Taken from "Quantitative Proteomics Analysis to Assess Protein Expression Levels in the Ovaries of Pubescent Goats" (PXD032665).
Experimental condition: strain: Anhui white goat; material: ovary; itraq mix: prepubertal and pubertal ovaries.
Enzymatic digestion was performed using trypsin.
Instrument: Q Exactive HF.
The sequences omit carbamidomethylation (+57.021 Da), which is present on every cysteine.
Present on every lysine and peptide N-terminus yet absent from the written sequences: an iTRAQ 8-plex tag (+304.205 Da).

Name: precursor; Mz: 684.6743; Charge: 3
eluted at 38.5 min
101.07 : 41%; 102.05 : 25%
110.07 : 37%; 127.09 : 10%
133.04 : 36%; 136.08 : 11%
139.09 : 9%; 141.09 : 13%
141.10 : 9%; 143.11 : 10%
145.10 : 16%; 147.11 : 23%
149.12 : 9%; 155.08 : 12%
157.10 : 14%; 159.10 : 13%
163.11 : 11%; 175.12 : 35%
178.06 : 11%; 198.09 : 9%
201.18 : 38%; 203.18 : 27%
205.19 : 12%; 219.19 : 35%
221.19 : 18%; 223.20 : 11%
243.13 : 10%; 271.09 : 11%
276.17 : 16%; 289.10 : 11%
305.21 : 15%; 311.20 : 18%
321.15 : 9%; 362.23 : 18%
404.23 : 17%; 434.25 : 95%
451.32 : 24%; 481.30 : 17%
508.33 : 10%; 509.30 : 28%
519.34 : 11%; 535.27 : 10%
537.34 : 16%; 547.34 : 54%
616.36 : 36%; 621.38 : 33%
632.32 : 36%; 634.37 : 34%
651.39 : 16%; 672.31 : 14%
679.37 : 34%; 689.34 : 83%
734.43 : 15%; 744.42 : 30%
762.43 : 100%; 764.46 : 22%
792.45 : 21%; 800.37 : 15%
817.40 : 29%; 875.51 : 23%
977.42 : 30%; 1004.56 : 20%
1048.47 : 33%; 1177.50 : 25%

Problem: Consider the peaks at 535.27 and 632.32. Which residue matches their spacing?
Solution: The gap amounts to 97.05; the matching residue is proline (P) at residue mass 97.05.

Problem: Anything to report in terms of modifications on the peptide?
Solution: No.

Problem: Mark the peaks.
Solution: 175.12 y1 +R | 276.17 y2 +T | 404.23 y3 +Q | 535.27 y4 +M | 632.32 y5 +P | 689.34 y6 +G | 817.40 y7 +Q | 977.42 y8 +C | 1048.47 y9 +A | 1177.50 y10 +E | 434.25 b1 +E | 547.34 b2 +L | 634.37 b3 +S | 762.43 b4 +Q | 875.51 b5 +I | 1004.56 b6 +E | 672.31 y6-17 | 800.37 y7-17 | 616.36 b3-18 | 744.42 b4-18 | 519.34 a2 | 734.43 a4 | 127.09 internal GP-28 | 155.08 internal GP | 243.13 internal IE | 289.10 internal CQ | 101.07 Q immonium | 102.05 E immonium | 133.04 C(cam) immonium

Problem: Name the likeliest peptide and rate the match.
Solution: {"ELSQIEACQGPMQTR": 0.99}

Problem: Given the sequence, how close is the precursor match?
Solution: Theoretical m/z = 684.6767, thus error = -3.5 ppm.